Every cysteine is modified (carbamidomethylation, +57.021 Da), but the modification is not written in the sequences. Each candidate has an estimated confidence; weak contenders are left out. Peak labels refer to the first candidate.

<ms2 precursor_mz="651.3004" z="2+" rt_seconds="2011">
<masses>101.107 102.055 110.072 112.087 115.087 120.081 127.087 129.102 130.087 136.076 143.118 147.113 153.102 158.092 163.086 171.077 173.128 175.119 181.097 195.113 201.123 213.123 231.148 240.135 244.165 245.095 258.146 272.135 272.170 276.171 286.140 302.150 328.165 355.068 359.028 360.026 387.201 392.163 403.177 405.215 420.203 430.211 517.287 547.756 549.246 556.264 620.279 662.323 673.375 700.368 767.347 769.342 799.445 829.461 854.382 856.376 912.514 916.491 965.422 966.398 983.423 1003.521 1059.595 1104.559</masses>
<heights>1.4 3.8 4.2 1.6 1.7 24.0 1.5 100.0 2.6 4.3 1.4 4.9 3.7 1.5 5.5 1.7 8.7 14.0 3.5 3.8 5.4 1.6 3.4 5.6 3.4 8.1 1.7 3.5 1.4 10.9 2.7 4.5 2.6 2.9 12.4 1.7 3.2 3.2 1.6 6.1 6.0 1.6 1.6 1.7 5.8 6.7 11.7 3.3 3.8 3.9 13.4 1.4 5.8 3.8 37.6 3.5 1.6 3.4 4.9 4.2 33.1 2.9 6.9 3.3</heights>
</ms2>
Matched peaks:
| m/z | ion |
|---|---|
| 175.119 | y1 |
| 420.203 | y3 |
| 549.246 | y4 |
| 620.279 | y5 |
| 767.347 | y6 |
| 854.382 | y7 |
| 983.423 | y8 |
| 556.264 | y9(2+) |
| 158.092 | y1-NH3 |
| 272.135 | y2-NH3 |
| 403.177 | y3-NH3 |
| 965.422 | y8-H2O |
| 966.398 | y8-NH3 |
| 547.756 | y9-NH3(2+) |
| 302.150 | b2-NH3 |
| 430.211 | b3-H2O |
| 163.086 | a1 |
| 240.135 | KE-H2O internal |
| 258.146 | KE internal |
| 101.107 | immonium K |
| 102.055 | immonium E |
| 112.087 | immonium R-NH3 |
| 120.081 | immonium F |
Leading candidate: [Carbamyl]-FKESFAEMNR (secure)
Chemical formula: C56H84N16O18S | Monoisotopic mass: 1300.5870 Da | Error: -0.6 ppm | Matched intensity: 43% | Backbone bonds with an ion: 8 of 9 | Species: Homo sapiens

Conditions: Taxonomy: Homo sapiens. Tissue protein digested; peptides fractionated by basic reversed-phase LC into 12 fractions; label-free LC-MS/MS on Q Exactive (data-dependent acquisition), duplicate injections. Conditions of this sample: material: lung tissue; clinical group: lung squamous cell carcinoma tumor; method: label-free LC-MS/MS, Q Exactive, basic reversed-phase fractionation; fraction: bRPLC fraction 01. Enzyme used for proteolysis: trypsin. Fragmentation used: HCD.